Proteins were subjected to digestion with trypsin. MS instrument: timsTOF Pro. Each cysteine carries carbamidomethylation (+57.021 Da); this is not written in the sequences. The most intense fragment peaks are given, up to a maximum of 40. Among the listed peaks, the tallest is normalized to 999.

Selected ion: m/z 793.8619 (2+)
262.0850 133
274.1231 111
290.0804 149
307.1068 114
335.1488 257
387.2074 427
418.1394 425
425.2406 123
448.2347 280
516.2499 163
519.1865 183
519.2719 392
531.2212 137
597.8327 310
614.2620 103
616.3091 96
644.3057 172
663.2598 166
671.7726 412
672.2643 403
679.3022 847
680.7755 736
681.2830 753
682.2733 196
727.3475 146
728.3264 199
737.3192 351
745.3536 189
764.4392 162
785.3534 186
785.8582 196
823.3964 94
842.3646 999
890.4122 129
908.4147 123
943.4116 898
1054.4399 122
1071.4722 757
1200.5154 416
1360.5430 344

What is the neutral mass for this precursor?
Take the m/z, subtract 1.00728, multiply what remains by 2, and you get 1585.709 Da.

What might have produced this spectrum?
ILCEQTYCAICR, 99%

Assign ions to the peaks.
int CE-CO = 262.0850; int LC = 274.1231; int CE = 290.0804; y2 = 335.1488; b3 = 387.2074; int CEQ = 418.1394; y3 = 448.2347; b4 = 516.2499; int CEQT = 519.1865; y4 = 519.2719; int LCEQ = 531.2212; a5 = 616.3091; b5 = 644.3057; y10-H2O^2 = 671.7726; y10-NH3^2 = 672.2643; y5 = 679.3022; y10^2 = 680.7755; y10^2 13C = 681.2830; b6-H2O = 727.3475; b6-NH3 = 728.3264; y11^2 = 737.3192; b6 = 745.3536; p-NH3^2 = 785.3534; p-NH3^2 13C = 785.8582; y6 = 842.3646; b7-H2O = 890.4122; b7 = 908.4147; y7 = 943.4116; y8-NH3 = 1054.4399; y8 = 1071.4722; y9 = 1200.5154; y10 = 1360.5430

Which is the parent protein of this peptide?
RING-type E3 ubiquitin transferase (XAT740_LOCUS52239, A0A816DGU5, Adineta ricciae), residues 39 to 50; the same sequence is also encoded elsewhere (other genes: 9).

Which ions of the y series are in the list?
y2, y3, y4, y5, y6, y7, y8, y9, y10 and y11.

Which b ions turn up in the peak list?
b3, b4, b5, b6 and b7.

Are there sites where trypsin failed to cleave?
No, none.